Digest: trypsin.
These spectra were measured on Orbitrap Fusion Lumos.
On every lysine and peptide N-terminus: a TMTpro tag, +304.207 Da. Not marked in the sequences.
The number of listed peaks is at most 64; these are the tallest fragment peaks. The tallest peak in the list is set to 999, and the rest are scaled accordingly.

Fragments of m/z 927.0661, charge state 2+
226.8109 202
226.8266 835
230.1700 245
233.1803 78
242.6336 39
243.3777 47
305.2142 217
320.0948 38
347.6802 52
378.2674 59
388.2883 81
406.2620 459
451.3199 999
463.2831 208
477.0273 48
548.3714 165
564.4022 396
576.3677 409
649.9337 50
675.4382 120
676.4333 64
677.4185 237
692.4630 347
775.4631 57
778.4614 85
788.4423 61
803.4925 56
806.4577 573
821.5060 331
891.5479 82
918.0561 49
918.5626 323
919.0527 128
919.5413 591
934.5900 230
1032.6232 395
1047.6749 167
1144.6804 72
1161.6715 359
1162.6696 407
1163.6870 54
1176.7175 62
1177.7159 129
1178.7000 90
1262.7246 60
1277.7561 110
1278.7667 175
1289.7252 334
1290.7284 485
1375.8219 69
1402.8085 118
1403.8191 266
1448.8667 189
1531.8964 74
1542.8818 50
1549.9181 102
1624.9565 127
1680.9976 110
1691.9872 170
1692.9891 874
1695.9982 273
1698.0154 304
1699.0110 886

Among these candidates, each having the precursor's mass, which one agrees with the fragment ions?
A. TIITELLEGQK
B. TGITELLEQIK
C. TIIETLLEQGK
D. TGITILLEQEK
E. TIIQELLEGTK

Final answer: B, TGITELLEQIK. Count the b and y ions that match: 3 for A, 18 for B, 3 for C, 8 for D and 3 for E.

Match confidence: 0.99
Assignments: 305.2142 whole tag, 378.2674 a1, 406.2620 b1, 451.3199 y1, 463.2831 b2, 548.3714 a3, 564.4022 y2, 576.3677 b3, 675.4382 y3-NH3, 677.4185 b4, 692.4630 y3, 778.4614 a5, 788.4423 b5-H2O, 803.4925 y4-H2O, 806.4577 b5, 821.5060 y4, 891.5479 a6, 918.0561 parent-H2O 2+, 919.5413 b6, 934.5900 y5, 1032.6232 b7, 1047.6749 y6, 1161.6715 b8, 1162.6696 b8 M+1, 1176.7175 y7, 1277.7561 y8, 1289.7252 b9, 1290.7284 b9 M+1, 1402.8085 b10